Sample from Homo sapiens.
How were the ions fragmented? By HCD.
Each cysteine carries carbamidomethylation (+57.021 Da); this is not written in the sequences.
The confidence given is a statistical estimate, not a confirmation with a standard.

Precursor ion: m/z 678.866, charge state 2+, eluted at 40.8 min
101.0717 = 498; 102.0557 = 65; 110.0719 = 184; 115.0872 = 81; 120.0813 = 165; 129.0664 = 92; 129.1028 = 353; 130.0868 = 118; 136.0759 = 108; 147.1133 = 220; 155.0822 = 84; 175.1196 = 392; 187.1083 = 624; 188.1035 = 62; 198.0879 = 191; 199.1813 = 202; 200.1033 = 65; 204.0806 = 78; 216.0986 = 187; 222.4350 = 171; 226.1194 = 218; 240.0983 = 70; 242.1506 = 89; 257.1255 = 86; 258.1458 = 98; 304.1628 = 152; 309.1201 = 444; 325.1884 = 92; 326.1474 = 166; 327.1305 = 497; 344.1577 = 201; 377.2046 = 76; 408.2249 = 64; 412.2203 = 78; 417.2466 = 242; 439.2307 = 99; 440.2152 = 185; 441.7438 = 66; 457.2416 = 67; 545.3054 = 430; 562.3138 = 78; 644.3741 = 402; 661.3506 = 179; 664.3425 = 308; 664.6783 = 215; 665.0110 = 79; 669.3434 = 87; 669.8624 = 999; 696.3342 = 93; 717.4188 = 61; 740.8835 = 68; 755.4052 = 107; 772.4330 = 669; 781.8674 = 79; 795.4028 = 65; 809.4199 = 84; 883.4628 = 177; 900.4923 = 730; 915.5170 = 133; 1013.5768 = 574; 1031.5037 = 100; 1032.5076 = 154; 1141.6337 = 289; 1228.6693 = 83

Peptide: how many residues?
It contains 11 residues.

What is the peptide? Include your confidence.
QSQLQQVQLER (99%)

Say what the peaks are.
y1	175.1196
y2	304.1628
y3	417.2466
y4	545.3054
y5	644.3741
y6	772.4330
y7	900.4923
y8	1013.5768
y9	1141.6337
y10	1228.6693
b2	216.0986
b3	344.1577
b4	457.2416
y6-NH3	755.4052
y7-NH3	883.4628
y7-H2O++	441.7438
y9-H2O++	562.3138
b2-H2O	198.0879
b3-H2O	326.1474
b3-NH3	327.1305
b4-H2O	439.2307
b4-NH3	440.2152
b6-NH3	696.3342
b7-NH3	795.4028
a1	101.0717
a2	188.1035
precursor-H2O++	669.8624
internal-QL	242.1506
internal-QQ	257.1255
immonium E	102.0557

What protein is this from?
Golgin subfamily A member 3 (GOLGA3, Q08378), residues 544 to 554.

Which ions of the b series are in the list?
b2, b3 and b4.